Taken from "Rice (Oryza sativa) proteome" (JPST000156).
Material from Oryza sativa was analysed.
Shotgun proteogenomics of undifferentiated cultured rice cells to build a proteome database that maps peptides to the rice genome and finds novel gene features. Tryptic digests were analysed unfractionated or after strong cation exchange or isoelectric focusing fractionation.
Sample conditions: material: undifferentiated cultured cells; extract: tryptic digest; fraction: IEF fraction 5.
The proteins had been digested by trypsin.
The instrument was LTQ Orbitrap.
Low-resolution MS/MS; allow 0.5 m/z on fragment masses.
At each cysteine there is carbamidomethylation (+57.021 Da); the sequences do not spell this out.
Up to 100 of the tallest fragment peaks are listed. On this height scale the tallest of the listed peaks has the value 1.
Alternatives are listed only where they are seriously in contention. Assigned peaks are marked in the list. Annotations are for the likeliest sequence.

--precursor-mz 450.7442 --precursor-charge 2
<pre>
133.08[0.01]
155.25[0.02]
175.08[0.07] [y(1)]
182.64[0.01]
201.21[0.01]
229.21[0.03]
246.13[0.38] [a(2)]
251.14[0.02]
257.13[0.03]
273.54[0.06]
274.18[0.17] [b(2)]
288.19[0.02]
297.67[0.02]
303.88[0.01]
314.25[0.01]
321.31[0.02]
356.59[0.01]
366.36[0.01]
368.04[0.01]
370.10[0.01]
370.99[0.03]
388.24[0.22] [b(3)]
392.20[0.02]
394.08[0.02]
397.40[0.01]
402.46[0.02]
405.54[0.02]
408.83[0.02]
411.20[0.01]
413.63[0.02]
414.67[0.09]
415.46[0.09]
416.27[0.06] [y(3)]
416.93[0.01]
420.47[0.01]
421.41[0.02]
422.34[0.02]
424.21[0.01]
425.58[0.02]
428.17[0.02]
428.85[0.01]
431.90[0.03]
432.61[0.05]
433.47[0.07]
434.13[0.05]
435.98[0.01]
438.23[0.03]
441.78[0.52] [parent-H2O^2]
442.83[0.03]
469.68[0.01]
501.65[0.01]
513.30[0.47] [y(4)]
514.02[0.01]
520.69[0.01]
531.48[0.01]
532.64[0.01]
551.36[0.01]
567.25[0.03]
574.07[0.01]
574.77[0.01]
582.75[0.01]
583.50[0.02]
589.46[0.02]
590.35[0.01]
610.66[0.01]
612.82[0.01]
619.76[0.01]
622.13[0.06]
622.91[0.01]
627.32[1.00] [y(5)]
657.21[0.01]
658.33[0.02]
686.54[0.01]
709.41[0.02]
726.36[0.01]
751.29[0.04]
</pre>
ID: CINPQLR - confident
Mods: only the fixed ones
Error: +10.1 ppm
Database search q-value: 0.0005
Precursor neutral mass: 899.474 Da